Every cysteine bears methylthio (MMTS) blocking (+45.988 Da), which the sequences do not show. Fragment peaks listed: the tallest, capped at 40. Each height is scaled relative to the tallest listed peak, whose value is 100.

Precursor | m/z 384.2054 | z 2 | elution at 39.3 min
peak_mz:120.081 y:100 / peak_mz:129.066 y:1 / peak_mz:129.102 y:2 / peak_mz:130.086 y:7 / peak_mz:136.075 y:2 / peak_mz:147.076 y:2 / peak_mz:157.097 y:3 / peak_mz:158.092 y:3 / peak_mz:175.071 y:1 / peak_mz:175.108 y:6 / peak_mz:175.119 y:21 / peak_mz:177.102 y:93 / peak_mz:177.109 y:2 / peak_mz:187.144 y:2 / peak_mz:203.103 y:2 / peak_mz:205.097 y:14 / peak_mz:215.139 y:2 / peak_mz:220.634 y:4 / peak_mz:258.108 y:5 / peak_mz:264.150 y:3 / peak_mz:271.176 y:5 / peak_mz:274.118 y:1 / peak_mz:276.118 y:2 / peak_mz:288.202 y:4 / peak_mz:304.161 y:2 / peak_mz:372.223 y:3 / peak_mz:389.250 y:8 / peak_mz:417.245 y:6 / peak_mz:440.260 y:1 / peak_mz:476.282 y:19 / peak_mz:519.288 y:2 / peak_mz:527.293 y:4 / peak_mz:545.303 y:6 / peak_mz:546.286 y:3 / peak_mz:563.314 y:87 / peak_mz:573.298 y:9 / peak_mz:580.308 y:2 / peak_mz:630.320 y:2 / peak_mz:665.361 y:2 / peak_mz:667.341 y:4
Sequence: GFSSTLR
Conf.: confident
Modified residues: none
Molecular formula: C33H54N10O11
Error: -1.4 ppm
Intensity explained: 85%
Taxon: Marchantia polymorpha
Measured neutral mass: 766.396 Da
Cleavage: one end was not made by the enzyme
Stretches of unproven order: G1-F2
Annotation: [(175.12, "y1"), (288.20, "y2"), (389.25, "y3"), (476.28, "y4"), (563.31, "y5"), (205.10, "b2"), (158.09, "y1-17"), (271.18, "y2-17"), (372.22, "y3-17"), (545.30, "y5-18"), (546.29, "y5-17"), (274.12, "b3-18"), (177.10, "a2"), (147.08, "internal SS-28"), (175.07, "internal SS"), (187.14, "internal TL-28"), (215.14, "internal TL"), (258.11, "internal SST-18"), (276.12, "internal SST"), (120.08, "immonium F")]

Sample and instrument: The sample analysed here came from Marchantia polymorpha. enzyme=trypsin. Mass spectrometer Orbitrap Exploris 480, fragmentation HCD.